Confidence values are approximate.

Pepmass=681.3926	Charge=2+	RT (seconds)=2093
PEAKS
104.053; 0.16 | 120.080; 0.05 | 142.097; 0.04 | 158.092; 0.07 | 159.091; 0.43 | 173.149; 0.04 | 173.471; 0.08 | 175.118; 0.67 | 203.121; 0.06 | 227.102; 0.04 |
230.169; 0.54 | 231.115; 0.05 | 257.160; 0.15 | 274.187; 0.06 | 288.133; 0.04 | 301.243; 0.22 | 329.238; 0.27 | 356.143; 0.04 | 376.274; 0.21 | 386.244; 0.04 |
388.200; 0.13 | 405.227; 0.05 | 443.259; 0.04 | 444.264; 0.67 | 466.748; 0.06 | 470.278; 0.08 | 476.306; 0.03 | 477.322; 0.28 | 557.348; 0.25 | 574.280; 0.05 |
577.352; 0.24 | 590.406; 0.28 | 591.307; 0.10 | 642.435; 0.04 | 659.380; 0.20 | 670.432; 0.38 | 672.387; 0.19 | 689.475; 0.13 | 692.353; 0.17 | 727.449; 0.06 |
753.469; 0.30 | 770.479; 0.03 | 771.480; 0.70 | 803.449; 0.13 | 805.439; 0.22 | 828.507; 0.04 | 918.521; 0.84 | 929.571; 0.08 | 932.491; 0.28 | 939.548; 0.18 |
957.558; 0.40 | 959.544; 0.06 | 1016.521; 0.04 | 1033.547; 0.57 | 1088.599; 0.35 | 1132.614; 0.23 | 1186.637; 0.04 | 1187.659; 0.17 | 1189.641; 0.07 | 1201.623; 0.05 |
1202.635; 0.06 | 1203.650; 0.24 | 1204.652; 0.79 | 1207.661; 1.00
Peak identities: 175.12 (y1 +R) | 274.19 (y2 +V) | 405.23 (y3 +M) | 591.31 (y4 +W) | 692.35 (y5 +T) | 805.44 (y6 +L) | 918.52 (y7 +L) | 1033.55 (y8 +D) | 329.24 (b1 +(+229.16)-V) | 444.26 (b2 +D) | 557.35 (b3 +L) | 670.43 (b4 +L) | 771.48 (b5 +T) | 957.56 (b6 +W) | 1088.60 (b7 +M) | 1187.66 (b8 +V) | 158.09 (y1-17) | 257.16 (y2-17) | 388.20 (y3-17) | 574.28 (y4-17) | 1016.52 (y8-17) | 753.47 (b5-18) | 939.55 (b6-18) | 301.24 (a1) | 642.44 (a4) | 672.39 (prec-18^2) | 203.12 (internal-MV-28) | 231.12 (internal-MV) | 288.13 (internal-TW) | 104.05 (M immonium) | 159.09 (W immonium) | 230.17 (whole tag)
Proposed peptides:
1) (+229.16)-VDLLTWMVR | 99%
Modified residues: a TMT 6/10/11-plex tag on the N-terminus
Chemical formula: C60[13C]4H105N14[15N]O15S
Calculated mass: 1360.7740 Da
Error: -2.4 ppm
Intensity explained: 63%
Backbone bonds with an ion: 8 of 8
Protein: Cystathionine beta-synthase (CTHT_0022050, G0S402)
Location: 520-528
Organism: Chaetomium thermophilum
Probable second peptide in the scan: (+229.16)-VFTPEEISSMVLTK(+229.16), charge 3, m/z 680.39; its peaks: 376.27 (y1) | 476.31 (b2) | 477.32 (y2) | 577.35 (b3) | 590.41 (y3) | 689.48 (y4) | 803.45 (b5) | 932.49 (b6)

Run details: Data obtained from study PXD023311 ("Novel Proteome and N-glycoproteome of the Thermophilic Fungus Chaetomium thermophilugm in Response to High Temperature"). Species: Thermochaetoides thermophila. Sample conditions: strain: CGMCC 3.17990; material: mycelium; medium: CCM medium; time: 3 days growth; temperature: 30, 50 and 55 °C mixed in one TMT set; fraction: 14. enzyme=trypsin. Tandem mass spectra were obtained on Q Exactive Plus by means of HCD fragmentation.